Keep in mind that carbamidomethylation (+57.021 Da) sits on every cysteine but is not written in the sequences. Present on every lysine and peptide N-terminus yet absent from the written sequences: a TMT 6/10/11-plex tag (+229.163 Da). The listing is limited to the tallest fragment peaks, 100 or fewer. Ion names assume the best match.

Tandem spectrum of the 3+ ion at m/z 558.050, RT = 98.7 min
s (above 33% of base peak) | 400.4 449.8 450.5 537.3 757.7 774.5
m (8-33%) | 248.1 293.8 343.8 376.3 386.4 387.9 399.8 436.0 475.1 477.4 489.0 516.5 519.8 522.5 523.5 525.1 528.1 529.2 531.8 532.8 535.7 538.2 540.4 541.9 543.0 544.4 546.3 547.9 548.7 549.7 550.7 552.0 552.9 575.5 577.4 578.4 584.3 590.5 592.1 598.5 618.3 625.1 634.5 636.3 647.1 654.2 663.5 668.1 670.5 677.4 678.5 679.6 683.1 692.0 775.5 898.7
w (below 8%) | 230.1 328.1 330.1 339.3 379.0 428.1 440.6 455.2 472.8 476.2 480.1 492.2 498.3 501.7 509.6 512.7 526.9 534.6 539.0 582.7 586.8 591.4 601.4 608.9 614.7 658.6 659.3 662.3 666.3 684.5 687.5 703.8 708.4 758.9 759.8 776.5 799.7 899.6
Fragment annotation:
376.3,y1
477.4,y2
578.4,y3
677.4,y4
339.3,y4^2
774.5,y5
387.9,y5^2
343.8,b2^2
799.7,b3
400.4,b3^2
898.7,b4
449.8,b4^2
547.9,b6^2
598.5,b7^2
658.6,a2
552.0,p-H2O^3
775.5,y5 iso1
899.6,b4 iso1
Possible identities:
1) KVLVPVTTK [99%]
Molecular formula: C70[13C]12H145N14[15N]3O18
Calculated mass: 1671.1267 Da
Bond coverage: 7 of 8
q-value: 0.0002
Protein: Chaperone Ric-8B (RIC8B, Q9NVN3)
Protein's organism: Homo sapiens
Precursor neutral mass: 1671.128 Da

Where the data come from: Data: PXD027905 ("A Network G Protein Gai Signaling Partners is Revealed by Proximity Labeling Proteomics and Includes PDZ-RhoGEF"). The biological material was derived from Homo sapiens. The study used BioID2 proximity labeling in intact cells to find proteins that selectively interact with the GTP-bound (active) form of Gαi1. Biotinylated proteins from cells expressing BioID2-tagged Gαi1 constructs, including a constitutively active mutant, were compared by TMT 10-plex quantitative proteomics. All conditions are multiplexed in one pooled, fractionated sample. Digested with trypsin. Which instrument and fragmentation? Orbitrap Fusion and CID. Low-resolution MS/MS; allow 0.5 m/z on fragment masses.